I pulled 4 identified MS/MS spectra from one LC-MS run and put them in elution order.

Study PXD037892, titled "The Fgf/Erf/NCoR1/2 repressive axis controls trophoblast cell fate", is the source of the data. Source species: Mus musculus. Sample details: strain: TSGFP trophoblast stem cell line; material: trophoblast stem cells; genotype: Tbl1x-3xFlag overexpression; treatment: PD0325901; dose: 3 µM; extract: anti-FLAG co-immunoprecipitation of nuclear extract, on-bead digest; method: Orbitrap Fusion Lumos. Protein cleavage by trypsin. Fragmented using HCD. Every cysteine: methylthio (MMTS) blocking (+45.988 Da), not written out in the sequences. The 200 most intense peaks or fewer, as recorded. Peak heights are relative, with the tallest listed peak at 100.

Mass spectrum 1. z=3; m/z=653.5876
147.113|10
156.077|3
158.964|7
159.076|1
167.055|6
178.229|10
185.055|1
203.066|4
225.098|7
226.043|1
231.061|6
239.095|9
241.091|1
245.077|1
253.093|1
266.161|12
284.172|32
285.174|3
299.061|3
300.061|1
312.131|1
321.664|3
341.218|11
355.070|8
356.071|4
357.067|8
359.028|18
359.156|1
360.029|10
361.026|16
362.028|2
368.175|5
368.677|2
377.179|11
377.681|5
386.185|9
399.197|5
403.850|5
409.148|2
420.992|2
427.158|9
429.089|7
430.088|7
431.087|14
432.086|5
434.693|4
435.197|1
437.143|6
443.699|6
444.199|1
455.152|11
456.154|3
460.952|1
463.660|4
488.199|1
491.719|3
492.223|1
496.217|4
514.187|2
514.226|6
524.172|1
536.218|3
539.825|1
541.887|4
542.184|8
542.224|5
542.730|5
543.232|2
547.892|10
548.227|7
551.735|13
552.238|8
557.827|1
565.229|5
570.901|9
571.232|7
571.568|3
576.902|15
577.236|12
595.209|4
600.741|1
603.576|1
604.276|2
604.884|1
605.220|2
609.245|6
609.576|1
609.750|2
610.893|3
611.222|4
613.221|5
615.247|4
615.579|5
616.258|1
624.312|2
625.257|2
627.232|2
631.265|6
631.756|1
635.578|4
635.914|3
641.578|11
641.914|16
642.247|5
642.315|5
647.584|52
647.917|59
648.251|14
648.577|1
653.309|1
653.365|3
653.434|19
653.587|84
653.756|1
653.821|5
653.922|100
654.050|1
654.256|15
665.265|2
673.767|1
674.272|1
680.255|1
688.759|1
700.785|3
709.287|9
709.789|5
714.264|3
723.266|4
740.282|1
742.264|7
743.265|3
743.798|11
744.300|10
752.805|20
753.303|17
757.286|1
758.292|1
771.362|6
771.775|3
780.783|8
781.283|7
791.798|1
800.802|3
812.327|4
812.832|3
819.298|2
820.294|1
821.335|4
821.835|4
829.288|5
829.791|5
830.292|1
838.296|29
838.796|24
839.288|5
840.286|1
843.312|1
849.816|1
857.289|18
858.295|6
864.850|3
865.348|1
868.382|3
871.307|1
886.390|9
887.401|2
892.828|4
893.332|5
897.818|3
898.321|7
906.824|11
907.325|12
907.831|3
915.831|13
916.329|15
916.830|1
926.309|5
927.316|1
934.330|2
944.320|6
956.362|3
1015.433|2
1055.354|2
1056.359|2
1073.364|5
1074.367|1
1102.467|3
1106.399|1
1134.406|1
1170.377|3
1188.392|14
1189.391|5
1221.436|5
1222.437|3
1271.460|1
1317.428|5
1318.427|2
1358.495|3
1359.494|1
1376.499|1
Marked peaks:
147.113,y1 +K
284.172,y2 +H
399.197,y3 +D
514.226,y4 +D
642.315,y5 +K
321.664,y5++
771.362,y6 +E
386.185,y6++
886.390,y7 +D
443.699,y7++
1015.433,y8 +E
1102.467,y9 +S
551.735,y9++
609.245,y10++ +D
673.767,y11++ +E
709.287,y12++ +A
752.805,y13++ +S
821.335,y14++ +H
547.892,y14+++
864.850,y15++ +S
576.902,y15+++
615.247,y16+++ +D
231.061,b2 +DD
455.152,b4 +SH
542.184,b5 +S
613.221,b6 +A
742.264,b7 +E
857.289,b8 +D
944.320,b9 +S
1073.364,b10 +E
1188.392,b11 +D
1317.428,b12 +E
723.266,b13++ +K
780.783,b14++ +D
838.296,b15++ +D
906.824,b16++ +H
266.161,y2-H2O
496.217,y4-H2O
624.312,y5-H2O
377.179,y6-H2O++
868.382,y7-H2O
434.693,y7-H2O++
542.730,y9-H2O++
600.741,y10-NH3++
743.798,y13-H2O++
812.327,y14-H2O++
437.143,b4-H2O
524.172,b5-H2O
595.209,b6-H2O
926.309,b9-H2O
463.660,b9-H2O++
1055.354,b10-H2O
1170.377,b11-H2O
714.264,b13-H2O++
771.775,b14-H2O++
829.288,b15-H2O++
897.818,b16-H2O++
203.066,a2
427.158,a4
514.187,a5
916.329,a9
647.584,prec-H2O+++
653.587,prec+++
159.076,int(SA)
225.098,int(SH)
245.077,int(ED)
253.093,int(DH)
312.131,int(SHS)
359.156,int(KDD)
488.199,int(DEKD)
285.174,y2 iso1
377.681,y6-H2O++ iso1
435.197,y7-H2O++ iso1
444.199,y7++ iso1
456.154,b4 iso1
543.232,y9-H2O++ iso1
548.227,y14+++ iso1
552.238,y9++ iso1
577.236,y15+++ iso1
609.750,y10++ iso1
615.579,y16+++ iso1
647.917,prec-H2O+++ iso1
648.251,prec-H2O+++ iso2
653.922,prec+++ iso1
654.256,prec+++ iso2
674.272,y11++ iso1
709.789,y12++ iso1
743.265,b7 iso1
744.300,y13-H2O++ iso1
753.303,y13++ iso1
781.283,b14++ iso1
812.832,y14-H2O++ iso1
821.835,y14++ iso1
829.791,b15-H2O++ iso1
830.292,b15-H2O++ iso2
838.796,b15++ iso1
858.295,b8 iso1
865.348,y15++ iso1
887.401,y7 iso1
907.325,b16++ iso1
907.831,b16++ iso2
927.316,b9-H2O iso1
1056.359,b10-H2O iso1
1074.367,b10 iso1
1189.391,b11 iso1
1318.427,b12 iso1
Match: DDSHSAEDSEDEKDDHK 99%
Bond coverage: 16 of 16 | Organism: Mus musculus | Residues the ladder does not order: none

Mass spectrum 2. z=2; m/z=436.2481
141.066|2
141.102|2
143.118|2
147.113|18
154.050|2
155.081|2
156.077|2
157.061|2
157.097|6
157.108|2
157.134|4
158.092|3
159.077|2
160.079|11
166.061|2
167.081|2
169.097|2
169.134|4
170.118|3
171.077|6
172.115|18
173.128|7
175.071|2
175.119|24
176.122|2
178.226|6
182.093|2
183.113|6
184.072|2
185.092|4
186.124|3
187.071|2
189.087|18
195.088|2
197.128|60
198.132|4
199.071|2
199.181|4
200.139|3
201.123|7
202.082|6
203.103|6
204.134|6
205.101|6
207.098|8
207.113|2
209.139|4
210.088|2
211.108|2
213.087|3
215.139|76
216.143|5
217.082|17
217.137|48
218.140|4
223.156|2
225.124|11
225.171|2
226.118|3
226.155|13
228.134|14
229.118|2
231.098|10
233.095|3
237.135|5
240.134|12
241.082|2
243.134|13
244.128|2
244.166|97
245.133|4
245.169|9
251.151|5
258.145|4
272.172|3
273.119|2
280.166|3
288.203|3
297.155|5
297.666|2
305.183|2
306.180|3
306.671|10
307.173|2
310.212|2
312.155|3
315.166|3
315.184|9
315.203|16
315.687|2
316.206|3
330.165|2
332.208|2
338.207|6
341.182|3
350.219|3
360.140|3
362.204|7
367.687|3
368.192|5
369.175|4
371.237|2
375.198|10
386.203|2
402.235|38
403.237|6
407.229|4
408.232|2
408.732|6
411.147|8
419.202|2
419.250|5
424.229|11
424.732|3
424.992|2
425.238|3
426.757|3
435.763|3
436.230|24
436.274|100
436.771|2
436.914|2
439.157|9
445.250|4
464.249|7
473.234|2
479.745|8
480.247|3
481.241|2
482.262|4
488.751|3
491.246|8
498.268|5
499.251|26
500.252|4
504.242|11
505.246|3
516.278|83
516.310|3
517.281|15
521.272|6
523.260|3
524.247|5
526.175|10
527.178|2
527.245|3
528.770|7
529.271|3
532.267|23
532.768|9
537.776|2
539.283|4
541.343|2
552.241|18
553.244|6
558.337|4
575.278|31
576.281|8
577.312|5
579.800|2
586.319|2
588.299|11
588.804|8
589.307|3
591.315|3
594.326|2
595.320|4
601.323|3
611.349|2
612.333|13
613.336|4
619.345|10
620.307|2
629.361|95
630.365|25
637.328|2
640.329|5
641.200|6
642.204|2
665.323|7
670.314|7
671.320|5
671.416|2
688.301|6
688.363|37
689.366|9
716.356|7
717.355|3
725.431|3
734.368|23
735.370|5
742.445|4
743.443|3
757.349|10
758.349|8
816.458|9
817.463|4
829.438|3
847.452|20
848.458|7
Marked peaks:
147.113,y1 +K
244.166,y2 +P
315.203,y3 +A
402.235,y4 +S
516.278,y5 +N
629.361,y6 +L
315.184,y6++
742.445,y7 +I
243.134,b2 +EI
226.155,y2-H2O
498.268,y5-H2O
499.251,y5-NH3
611.349,y6-H2O
612.333,y6-NH3
306.180,y6-H2O++
306.671,y6-NH3++
225.124,b2-H2O
338.207,b3-H2O
539.283,b5-H2O
215.139,a2
141.066,int(SA-H2O)
141.102,int(AP-CO)
159.077,int(SA)
169.097,int(AP)
184.072,int(NS-H2O)
200.139,int(LN-CO)
202.082,int(NS)
228.134,int(LN)
273.119,int(NSA)
297.155,int(LNS-H2O)
315.166,int(LNS)
386.203,int(LNSA)
216.143,a2 iso1
245.169,y2 iso1
307.173,y6-NH3++ iso1
315.687,y6++ iso1
316.206,y3 iso1
403.237,y4 iso1
500.252,y5-NH3 iso1
517.281,y5 iso1
613.336,y6-NH3 iso1
630.365,y6 iso1
743.443,y7 iso1
Match: EILNSAPK 99%
Bond coverage: 7 of 7 | Organism: Mus musculus | Residues the ladder does not order: none

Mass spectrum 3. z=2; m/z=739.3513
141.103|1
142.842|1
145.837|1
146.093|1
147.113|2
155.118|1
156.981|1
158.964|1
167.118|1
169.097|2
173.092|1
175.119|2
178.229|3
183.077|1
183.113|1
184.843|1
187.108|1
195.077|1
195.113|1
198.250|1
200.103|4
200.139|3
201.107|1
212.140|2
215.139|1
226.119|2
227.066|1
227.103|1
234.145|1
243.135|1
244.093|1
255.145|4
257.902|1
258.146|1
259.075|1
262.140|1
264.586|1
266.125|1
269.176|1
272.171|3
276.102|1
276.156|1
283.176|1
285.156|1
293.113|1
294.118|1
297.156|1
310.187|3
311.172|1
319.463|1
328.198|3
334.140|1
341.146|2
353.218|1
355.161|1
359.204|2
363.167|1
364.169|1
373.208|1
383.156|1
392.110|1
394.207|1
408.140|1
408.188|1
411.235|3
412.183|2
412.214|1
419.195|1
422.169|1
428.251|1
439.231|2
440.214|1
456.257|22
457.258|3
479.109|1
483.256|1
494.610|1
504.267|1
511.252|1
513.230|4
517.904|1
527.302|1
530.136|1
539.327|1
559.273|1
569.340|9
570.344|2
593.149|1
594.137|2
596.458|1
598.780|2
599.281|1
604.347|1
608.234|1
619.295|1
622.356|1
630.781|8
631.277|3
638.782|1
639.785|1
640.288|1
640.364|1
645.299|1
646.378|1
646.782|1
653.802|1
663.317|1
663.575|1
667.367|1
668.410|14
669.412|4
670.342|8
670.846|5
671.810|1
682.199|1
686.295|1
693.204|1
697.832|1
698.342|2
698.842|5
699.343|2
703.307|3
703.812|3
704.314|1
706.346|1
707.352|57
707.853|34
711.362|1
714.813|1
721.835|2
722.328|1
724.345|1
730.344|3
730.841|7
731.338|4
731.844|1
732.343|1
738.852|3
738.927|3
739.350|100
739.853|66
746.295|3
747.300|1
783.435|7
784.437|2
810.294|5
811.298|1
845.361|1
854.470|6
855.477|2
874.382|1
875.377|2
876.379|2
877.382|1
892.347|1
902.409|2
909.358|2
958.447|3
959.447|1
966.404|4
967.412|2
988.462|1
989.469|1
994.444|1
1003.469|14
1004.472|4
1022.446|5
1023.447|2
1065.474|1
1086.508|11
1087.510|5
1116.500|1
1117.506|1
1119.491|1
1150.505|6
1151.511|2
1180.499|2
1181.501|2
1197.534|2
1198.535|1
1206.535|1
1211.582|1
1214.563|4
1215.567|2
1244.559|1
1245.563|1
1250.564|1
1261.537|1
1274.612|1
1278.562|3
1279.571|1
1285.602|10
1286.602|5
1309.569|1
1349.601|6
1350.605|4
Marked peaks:
175.119,y1 +R
272.171,y2 +P
359.204,y3 +S
456.257,y4 +P
569.340,y5 +L
668.410,y6 +V
783.435,y7 +D
854.470,y8 +A
1003.469,y9 +C
1150.505,y10 +M(+15.99)
1278.562,y11 +Q
639.785,y11++
1349.601,y12 +A
200.139,b2 +KA
328.198,b3 +Q
810.294,b7
909.358,b8 +V
1022.446,b9 +L
1119.491,b10 +P
1206.535,b11 +S
255.145,y2-NH3
439.231,y4-NH3
1086.508,y10-CH4SO
1214.563,y11-CH4SO
1261.537,y11-NH3
630.781,y11-H2O++
1285.602,y12-CH4SO
183.113,b2-NH3
310.187,b3-H2O
311.172,b3-NH3
411.235,b4-CH4SO
746.295,b7-CH4SO
845.361,b8-CH4SO
958.447,b9-CH4SO
707.352,prec-CH4SO++
730.344,prec-H2O++
730.841,prec-NH3++
739.350,prec++
200.103,int(AQ)
276.102,int(QM(+15.99))
201.107,int(AQ) iso1
457.258,y4 iso1
570.344,y5 iso1
631.277,y11-H2O++ iso1
640.288,y11++ iso1
669.412,y6 iso1
707.853,prec-CH4SO++ iso1
731.338,prec-NH3++ iso1
731.844,prec-NH3++ iso2
739.853,prec++ iso1
747.300,b7-CH4SO iso1
784.437,y7 iso1
811.298,b7 iso1
855.477,y8 iso1
959.447,b9-CH4SO iso1
1004.472,y9 iso1
1023.447,b9 iso1
1087.510,y10-CH4SO iso1
1151.511,y10 iso1
1215.567,y11-CH4SO iso1
1279.571,y11 iso1
1286.602,y12-CH4SO iso1
1350.605,y12 iso1
Match: KAQM(+15.99)CADVLPSPR 99%
Bond coverage: 12 of 12 | Organism: Mus musculus | Residues the ladder does not order: none

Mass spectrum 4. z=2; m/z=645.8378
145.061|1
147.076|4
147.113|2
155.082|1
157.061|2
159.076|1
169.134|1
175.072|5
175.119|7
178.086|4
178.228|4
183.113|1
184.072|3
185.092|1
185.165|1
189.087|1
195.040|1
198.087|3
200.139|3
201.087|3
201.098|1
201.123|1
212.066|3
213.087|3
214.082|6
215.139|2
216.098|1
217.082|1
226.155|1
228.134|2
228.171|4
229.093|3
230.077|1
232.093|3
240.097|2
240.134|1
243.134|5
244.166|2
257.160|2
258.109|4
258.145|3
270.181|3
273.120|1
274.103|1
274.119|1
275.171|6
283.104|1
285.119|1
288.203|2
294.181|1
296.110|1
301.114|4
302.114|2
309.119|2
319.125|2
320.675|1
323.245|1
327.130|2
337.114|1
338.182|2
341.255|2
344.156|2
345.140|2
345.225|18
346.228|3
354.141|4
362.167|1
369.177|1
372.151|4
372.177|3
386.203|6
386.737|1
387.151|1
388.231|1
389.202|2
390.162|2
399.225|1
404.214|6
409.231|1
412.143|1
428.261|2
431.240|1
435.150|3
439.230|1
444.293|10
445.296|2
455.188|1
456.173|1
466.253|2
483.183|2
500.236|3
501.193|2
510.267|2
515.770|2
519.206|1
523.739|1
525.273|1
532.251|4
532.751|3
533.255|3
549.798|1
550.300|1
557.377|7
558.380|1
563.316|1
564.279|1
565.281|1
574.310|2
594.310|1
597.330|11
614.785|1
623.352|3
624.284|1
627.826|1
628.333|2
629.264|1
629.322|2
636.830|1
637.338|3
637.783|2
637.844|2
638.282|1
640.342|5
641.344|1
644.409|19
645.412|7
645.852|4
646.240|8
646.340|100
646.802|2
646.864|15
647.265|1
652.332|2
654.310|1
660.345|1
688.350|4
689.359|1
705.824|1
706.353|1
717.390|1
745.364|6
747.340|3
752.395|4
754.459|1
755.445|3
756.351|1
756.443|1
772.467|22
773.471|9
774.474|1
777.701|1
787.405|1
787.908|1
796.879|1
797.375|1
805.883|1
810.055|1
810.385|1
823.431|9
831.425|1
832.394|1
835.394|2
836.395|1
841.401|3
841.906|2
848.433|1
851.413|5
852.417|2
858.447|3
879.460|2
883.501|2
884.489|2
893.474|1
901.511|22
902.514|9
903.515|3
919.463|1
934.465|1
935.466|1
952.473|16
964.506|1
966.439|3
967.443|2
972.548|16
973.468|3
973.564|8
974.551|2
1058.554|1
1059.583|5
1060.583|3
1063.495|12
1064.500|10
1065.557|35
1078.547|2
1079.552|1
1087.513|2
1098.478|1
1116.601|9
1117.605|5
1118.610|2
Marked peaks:
175.119,y1 +R
288.203,y2 +L
345.225,y3 +G
444.293,y4 +V
557.377,y5 +L
772.467,y7 +QS
386.737,y7++
901.511,y8 +E
972.548,y9 +A
1059.583,y10 +S
1116.601,y11 +G
175.072,b2 +SS
232.093,b3 +G
319.125,b4 +S
390.162,b5 +A
519.206,b6 +E
754.459,y7-H2O
755.445,y7-NH3
883.501,y8-H2O
884.489,y8-NH3
549.798,y11-H2O++
157.061,b2-H2O
214.082,b3-H2O
301.114,b4-H2O
372.151,b5-H2O
501.193,b6-H2O
147.076,a2
362.167,a5
636.830,prec-H2O++
198.087,int(GSA-H2O)
216.098,int(GSA)
270.181,int(LVG)
327.130,int(EQS-H2O)
345.140,int(EQS)
346.228,y3 iso1
445.296,y4 iso1
550.300,y11-H2O++ iso1
558.380,y5 iso1
756.443,y7-NH3 iso1
773.471,y7 iso1
774.474,y7 iso2
902.514,y8 iso1
903.515,y8 iso2
1060.583,y10 iso1
1117.605,y11 iso1
1118.610,y11 iso2
Match: SSGSAEQSLVGLR 99%
Bond coverage: 10 of 12 | Organism: Mus musculus | Residues the ladder does not order: Q7-S8